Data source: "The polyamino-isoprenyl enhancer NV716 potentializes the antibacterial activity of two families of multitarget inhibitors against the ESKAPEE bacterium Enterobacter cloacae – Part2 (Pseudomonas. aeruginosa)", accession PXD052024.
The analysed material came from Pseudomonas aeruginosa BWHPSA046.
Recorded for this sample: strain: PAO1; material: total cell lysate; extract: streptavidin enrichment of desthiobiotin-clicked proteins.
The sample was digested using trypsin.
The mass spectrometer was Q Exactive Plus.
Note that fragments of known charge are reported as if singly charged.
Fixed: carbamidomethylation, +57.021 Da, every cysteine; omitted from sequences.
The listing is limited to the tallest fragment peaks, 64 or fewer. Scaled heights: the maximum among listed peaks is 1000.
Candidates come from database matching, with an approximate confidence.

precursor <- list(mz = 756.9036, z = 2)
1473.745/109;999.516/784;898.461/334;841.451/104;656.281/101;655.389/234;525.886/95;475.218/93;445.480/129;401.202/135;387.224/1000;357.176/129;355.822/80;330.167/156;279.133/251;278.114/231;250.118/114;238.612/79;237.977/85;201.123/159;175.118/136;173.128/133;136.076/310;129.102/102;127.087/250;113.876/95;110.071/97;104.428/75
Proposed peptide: SLEAITGGEPAALQR
Posterior probability: 99%
Monoisotopic mass: 1511.7944 Da; Matched intensity: 39%; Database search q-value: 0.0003; From protein: Histidine phosphotransferase (GUL26_04930, A0A8G4F6B7); Location: 18-32; Protein's organism: Pseudomonas aeruginosa; Order taken from the database: S1-L2, G8-E9, P10-Q14
Matched peaks:
1473.745/109 none;999.516/784 y10;898.461/334 y9;841.451/104 y8;656.281/101 none;655.389/234 y6;525.886/95 none;475.218/93 none;445.480/129 none;401.202/135 b4;387.224/1000 none;357.176/129 none;355.822/80 none;330.167/156 b3;279.133/251 none;278.114/231 none;250.118/114 none;238.612/79 none;237.977/85 none;201.123/159 b2;175.118/136 y1;173.128/133 a2;136.076/310 none;129.102/102 none;127.087/250 none;113.876/95 none;110.071/97 none;104.428/75 none